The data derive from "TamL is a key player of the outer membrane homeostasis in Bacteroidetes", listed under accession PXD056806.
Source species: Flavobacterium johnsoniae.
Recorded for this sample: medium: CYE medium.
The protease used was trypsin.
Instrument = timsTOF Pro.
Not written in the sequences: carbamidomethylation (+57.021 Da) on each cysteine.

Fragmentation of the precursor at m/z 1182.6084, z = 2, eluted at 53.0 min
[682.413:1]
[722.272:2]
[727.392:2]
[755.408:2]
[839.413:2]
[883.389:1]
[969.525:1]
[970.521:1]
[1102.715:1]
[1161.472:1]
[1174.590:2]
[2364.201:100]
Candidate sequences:
* LLQADDVITNNGKTVNGVDYSK [60%]
Observed mass: 2363.202 Da
Marked peaks:
[682.413:1] (?)
[722.272:2] (?)
[727.392:2] (?)
[755.408:2] (b(7))
[839.413:2] (?)
[883.389:1] (?)
[969.525:1] (b(9))
[970.521:1] (b(9) isotope)
[1102.715:1] (?)
[1161.472:1] (?)
[1174.590:2] (?)
[2364.201:100] (p)